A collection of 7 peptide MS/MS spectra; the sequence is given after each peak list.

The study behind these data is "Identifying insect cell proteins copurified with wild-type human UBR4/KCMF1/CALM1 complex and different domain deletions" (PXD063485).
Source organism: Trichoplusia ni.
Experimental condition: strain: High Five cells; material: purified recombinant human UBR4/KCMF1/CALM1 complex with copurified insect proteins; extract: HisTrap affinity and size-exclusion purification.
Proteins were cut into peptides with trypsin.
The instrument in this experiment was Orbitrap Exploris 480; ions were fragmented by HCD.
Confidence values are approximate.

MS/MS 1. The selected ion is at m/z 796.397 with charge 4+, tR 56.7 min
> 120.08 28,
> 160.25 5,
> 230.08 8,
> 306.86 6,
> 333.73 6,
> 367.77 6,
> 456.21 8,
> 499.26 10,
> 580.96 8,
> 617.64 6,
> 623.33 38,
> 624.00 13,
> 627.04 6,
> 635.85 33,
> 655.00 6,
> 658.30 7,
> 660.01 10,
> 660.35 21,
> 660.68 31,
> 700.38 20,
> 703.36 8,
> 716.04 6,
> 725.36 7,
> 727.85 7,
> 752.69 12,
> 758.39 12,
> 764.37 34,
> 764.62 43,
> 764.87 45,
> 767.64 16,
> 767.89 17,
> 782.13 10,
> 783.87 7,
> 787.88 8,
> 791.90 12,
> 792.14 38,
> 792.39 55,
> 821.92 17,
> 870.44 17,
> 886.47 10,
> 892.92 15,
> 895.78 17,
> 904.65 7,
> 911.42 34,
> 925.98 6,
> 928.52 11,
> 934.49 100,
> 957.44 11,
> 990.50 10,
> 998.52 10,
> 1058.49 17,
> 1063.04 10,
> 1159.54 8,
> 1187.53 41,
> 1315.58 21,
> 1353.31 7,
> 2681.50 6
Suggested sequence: DNLRPEGEFEQPKQDEWRPAERVTQK
P(correct): 0.90
Protein match: Titin isoform X1 (LOC113495447, A0A7E5VNR1) | Taxon: Trichoplusia ni | Residues the ladder does not order: L3-R4, P5-E6, G7-E8, P12-K13, Q14-D15, W17-R18, P19-K26
Explained peaks: 928.52: y8, 635.85: y10(2+), 700.38: y11(2+), 821.92: y13(2+), 934.49: y15(2+), 623.33: y15(3+), 998.52: y16(2+), 1063.04: y17(2+), 767.64: y25(4+), 230.08: b2, 499.26: b4, 725.36: b6, 911.42: b8, 456.21: b8(2+), 1058.49: b9, 1187.53: b10, 1315.58: b11, 658.30: b11(2+), 925.98: y15-17(2+), 764.37: b7-18, 1159.54: a10, 791.90: p-18(4+), 792.14: p-17(4+), 120.08: immonium F, 767.89: y25(4+) 13C, 792.39: p-17(4+) 13C

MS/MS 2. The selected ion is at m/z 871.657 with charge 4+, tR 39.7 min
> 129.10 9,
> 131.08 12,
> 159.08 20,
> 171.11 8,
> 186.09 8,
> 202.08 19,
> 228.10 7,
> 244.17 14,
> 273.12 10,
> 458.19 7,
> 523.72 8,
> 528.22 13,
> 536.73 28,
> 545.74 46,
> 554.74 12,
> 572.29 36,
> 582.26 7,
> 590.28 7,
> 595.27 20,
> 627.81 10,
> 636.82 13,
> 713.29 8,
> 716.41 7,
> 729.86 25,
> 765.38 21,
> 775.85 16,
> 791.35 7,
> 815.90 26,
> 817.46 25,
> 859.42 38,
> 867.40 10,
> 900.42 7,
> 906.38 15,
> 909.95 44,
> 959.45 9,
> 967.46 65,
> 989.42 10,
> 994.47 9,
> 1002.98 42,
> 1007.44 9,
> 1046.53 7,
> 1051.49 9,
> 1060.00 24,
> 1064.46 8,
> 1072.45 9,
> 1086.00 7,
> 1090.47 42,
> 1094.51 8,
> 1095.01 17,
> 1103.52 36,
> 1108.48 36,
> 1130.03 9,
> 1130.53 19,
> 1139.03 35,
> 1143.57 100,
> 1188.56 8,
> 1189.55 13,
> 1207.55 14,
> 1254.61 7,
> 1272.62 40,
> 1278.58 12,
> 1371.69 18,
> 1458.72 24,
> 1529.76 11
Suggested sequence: ASSNSDKTDTTVASNADTSTASVEPNDTNTRTPK
P(correct): 0.99
Protein match: Rapamycin-insensitive companion of mTOR (LOC113494981, A0A7E5VM20) | Taxon: Trichoplusia ni | Residues the ladder does not order: A1-S2, S3-T8, N26-D27, N29-T32, P33-K34
Explained peaks: 244.17: y2, 716.41: y6, 817.46: y7, 1046.53: y9, 1143.57: y10, 572.29: y10(2+), 1272.62: y11, 636.82: y11(2+), 1371.69: y12, 1458.72: y13, 729.86: y13(2+), 1529.76: y14, 765.38: y14(2+), 815.90: y15(2+), 859.42: y16(2+), 909.95: y17(2+), 967.46: y18(2+), 1002.98: y19(2+), 1060.00: y20(2+), 1103.52: y21(2+), 1139.03: y22(2+), 1188.56: y23(2+), 159.08: b2, 791.35: b8, 906.38: b9, 1007.44: b10, 1108.48: b11, 554.74: b11(2+), 1207.55: b12, 1278.58: b13, 775.85: b16(2+), 129.10: y1-18, 1254.61: y11-18, 627.81: y11-18(2+), 994.47: y19-17(2+), 1051.49: y20-17(2+), 1094.51: y21-18(2+), 1095.01: y21-17(2+), 1130.03: y22-18(2+), 1130.53: y22-17(2+), 228.10: b3-18, 989.42: b10-18, 1090.47: b11-18, 545.74: b11-18(2+), 1189.55: b12-18, 595.27: b12-18(2+), 131.08: a2, 867.40: p-17(4+), 171.11: int(VA), 186.09: int(NA), 202.08: int(SN), 273.12: int(ASN)

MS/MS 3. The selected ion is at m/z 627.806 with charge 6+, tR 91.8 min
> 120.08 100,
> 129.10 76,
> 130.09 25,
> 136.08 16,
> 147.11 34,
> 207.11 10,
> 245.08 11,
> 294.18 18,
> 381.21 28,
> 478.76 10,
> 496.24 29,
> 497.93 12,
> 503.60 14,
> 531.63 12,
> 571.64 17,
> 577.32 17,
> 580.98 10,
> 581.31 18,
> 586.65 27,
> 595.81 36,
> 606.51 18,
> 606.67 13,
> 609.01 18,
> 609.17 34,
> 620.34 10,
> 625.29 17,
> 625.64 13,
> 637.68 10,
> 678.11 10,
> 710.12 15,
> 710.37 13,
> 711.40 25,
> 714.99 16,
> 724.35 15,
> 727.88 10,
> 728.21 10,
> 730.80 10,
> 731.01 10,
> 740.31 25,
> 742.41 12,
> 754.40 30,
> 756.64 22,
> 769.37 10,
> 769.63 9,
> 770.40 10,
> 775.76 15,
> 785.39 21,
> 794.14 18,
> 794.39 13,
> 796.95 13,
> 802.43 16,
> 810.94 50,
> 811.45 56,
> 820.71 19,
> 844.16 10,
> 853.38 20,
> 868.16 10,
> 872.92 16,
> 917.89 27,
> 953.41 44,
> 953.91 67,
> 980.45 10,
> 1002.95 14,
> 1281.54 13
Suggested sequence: KFNAEVHRAHIFGLHVAEYMRSLEADDEDSFK
P(correct): 0.90
Protein match: Large ribosomal subunit protein uL18 (LOC113492511, A0A7E5VBX4) | Taxon: Trichoplusia ni | Residues the ladder does not order: K1-H10, I11-G13, Y19-D26
Explained peaks: 147.11: y1, 294.18: y2, 381.21: y3, 496.24: y4, 625.29: y5, 740.31: y6, 853.38: y14(2+), 917.89: y15(2+), 953.41: y16(2+), 1002.95: y17(2+), 595.81: b10(2+), 754.40: b13(2+), 810.94: b14(2+), 586.65: b15(3+), 129.10: y1-18, 130.09: y1-17, 802.43: b14-17(2+), 245.08: int(DE), 120.08: immonium F, 136.08: immonium Y, 811.45: b14(2+) 13C, 953.91: y16(2+) 13C

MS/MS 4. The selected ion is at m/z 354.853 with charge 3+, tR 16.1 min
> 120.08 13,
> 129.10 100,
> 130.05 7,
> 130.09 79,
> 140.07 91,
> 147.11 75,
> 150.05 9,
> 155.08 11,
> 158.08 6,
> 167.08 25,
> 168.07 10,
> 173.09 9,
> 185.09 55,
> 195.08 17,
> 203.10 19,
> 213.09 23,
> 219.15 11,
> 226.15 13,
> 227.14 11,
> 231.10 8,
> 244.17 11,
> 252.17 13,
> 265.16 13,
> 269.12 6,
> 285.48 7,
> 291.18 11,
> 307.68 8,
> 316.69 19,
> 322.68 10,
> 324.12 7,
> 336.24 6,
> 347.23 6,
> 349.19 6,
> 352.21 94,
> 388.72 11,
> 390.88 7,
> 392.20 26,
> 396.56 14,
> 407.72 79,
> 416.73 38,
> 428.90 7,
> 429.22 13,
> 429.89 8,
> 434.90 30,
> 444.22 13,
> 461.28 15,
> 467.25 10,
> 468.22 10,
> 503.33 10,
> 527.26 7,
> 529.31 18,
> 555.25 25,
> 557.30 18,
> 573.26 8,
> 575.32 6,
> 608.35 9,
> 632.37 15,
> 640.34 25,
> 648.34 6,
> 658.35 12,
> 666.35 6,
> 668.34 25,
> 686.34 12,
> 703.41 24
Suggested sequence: ETEAERSIK
P(correct): 0.99
Protein match: Transcriptional repressor CTCFL-like (LOC113503682, A0A7E5WLA4) | Taxon: Trichoplusia ni | Residues the ladder does not order: S7-I8
Explained peaks: 147.11: y1, 347.23: y3, 503.33: y4, 252.17: y4(2+), 632.37: y5, 316.69: y5(2+), 703.41: y6, 352.21: y6(2+), 416.73: y7(2+), 467.25: y8(2+), 231.10: b2, 129.10: y1-18, 130.09: y1-17, 307.68: y5-18(2+), 407.72: y7-18(2+), 213.09: b2-18, 203.10: a2, 444.22: int(AERS)

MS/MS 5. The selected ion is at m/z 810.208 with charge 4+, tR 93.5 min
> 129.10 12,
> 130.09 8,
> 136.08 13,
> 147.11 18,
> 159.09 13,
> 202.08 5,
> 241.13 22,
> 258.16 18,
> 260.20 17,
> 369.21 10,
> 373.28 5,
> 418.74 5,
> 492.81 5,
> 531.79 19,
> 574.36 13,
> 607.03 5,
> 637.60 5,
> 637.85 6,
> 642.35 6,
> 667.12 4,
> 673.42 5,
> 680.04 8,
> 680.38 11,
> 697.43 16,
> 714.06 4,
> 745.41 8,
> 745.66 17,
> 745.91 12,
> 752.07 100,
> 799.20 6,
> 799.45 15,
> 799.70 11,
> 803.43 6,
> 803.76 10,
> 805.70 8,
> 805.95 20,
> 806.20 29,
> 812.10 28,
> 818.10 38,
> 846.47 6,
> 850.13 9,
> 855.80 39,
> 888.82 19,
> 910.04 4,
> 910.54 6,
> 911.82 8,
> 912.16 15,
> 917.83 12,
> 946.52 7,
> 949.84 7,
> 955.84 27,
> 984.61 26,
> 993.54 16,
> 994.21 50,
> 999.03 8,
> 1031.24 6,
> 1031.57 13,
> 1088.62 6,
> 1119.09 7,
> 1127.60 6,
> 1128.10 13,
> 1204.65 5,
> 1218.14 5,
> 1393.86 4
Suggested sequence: TRPPERVPEPVRPINGIETDPTLVSNLLK
P(correct): 0.90
Protein match: Cyclin-T-like (LOC113504303, A0A7E5WQB7) | Taxon: Trichoplusia ni | Residues the ladder does not order: T1-R2, P3-R6, P8-E9, P10-E18, T19-D20, P21-T22
Explained peaks: 147.11: y1, 260.20: y2, 373.28: y3, 574.36: y5, 673.42: y6, 984.61: y9, 492.81: y9(2+), 1088.62: y20(2+), 994.21: y27(3+), 258.16: b2, 369.21: b6(2+), 418.74: b7(2+), 531.79: b9(2+), 680.04: b18(3+), 1127.60: b20(2+), 752.07: b20(3+), 818.10: b22(3+), 855.80: b23(3+), 888.82: b24(3+), 917.83: b25(3+), 955.84: b26(3+), 993.54: b27(3+), 1031.24: b28(3+), 129.10: y1-18, 130.09: y1-17, 241.13: b2-17, 1119.09: b20-17(2+), 1218.14: b22-17(2+), 805.70: p-18(4+), 805.95: p-17(4+), 202.08: int(SN), 680.38: b18(3+) 13C, 806.20: p-17(4+) 13C, 1031.57: b28(3+) 13C, 1128.10: b20(2+) 13C

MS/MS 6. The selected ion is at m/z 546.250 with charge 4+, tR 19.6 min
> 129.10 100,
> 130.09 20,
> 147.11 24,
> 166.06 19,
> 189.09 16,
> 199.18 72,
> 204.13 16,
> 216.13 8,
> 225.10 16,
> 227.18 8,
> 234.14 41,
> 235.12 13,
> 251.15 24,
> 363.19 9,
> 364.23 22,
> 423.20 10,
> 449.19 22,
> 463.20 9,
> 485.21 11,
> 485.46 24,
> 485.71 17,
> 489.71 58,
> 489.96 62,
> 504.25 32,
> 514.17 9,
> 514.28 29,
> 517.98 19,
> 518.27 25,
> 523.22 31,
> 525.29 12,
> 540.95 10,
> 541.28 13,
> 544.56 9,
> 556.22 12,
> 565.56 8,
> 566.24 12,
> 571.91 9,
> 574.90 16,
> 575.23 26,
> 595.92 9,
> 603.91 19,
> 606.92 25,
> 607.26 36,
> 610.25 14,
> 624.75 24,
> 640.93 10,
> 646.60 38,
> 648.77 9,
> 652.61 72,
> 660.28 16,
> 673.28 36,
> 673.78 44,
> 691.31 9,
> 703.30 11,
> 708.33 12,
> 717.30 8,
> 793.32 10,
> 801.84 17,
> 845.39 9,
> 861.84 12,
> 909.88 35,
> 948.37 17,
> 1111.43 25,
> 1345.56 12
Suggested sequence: IIHSEEKPHYC(cam)QHC(cam)ESK
P(correct): 0.99
Protein match: Zinc finger protein Xfin-like (LOC113504581, A0A7E5WRG6) | Taxon: Trichoplusia ni | Residues the ladder does not order: S4-E5, E6-K7, C11-Q12
Explained peaks: 147.11: y1, 234.14: y2, 363.19: y3, 523.22: y4, 660.28: y5, 948.37: y7, 1111.43: y8, 556.22: y8(2+), 624.75: y9(2+), 673.28: y10(2+), 449.19: y10(3+), 801.84: y12(2+), 909.88: y14(2+), 606.92: y14(3+), 652.61: y15(3+), 489.71: y15(4+), 517.98: y16(4+), 227.18: b2, 364.23: b3, 129.10: y1-18, 130.09: y1-17, 216.13: y2-18, 199.18: a2, 514.17: int(HC(cam)ES), 489.96: y15(4+) 13C, 607.26: y14(3+) 13C, 673.78: y10(2+) 13C

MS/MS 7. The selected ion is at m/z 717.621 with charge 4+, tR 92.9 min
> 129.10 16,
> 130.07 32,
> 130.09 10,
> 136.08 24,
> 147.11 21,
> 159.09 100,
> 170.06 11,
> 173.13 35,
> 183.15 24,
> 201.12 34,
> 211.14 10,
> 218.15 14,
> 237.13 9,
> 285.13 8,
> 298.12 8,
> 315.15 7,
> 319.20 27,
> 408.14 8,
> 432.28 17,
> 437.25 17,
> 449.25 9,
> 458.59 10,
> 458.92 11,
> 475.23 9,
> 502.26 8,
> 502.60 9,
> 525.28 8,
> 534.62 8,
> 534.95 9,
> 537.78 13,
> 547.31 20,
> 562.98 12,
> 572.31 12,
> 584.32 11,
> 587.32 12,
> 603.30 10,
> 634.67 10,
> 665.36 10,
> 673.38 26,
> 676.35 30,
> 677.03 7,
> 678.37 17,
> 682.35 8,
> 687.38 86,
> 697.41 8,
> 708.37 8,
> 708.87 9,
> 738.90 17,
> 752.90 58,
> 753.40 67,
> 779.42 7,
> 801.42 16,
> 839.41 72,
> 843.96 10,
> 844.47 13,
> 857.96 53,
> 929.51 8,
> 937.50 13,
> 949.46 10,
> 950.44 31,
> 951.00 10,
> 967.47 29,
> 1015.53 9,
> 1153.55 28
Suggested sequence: SLVHFLANRPTHMPLWQYEDITAK
P(correct): 0.99
Protein match: Protein furry isoform X1 (LOC113504291, A0A7E5WQ86) | Taxon: Trichoplusia ni | Residues the ladder does not order: S1-L2, V3-H4, A7-H12
Explained peaks: 147.11: y1, 218.15: y2, 319.20: y3, 432.28: y4, 547.31: y5, 676.35: y6, 839.41: y7, 967.47: y8, 1153.55: y9, 682.35: y11(2+), 201.12: b2, 437.25: b4, 584.32: b5, 697.41: b6, 687.38: b12(2+), 458.59: b12(3+), 752.90: b13(2+), 502.26: b13(3+), 801.42: b14(2+), 534.62: b14(3+), 857.96: b15(2+), 572.31: b15(3+), 951.00: b16(2+), 677.03: b17(3+), 129.10: y1-18, 130.09: y1-17, 949.46: y8-18, 950.44: y8-17, 475.23: y8-18(2+), 678.37: b12-18(2+), 173.13: a2, 183.15: int(PL-28), 211.14: int(PL), 237.13: int(VH), 285.13: int(HF), 315.15: int(WQ), 408.14: int(YED), 525.28: int(PLWQ), 136.08: immonium Y, 159.09: immonium W, 458.92: b12(3+) 13C, 502.60: b13(3+) 13C, 534.95: b14(3+) 13C, 753.40: b13(2+) 13C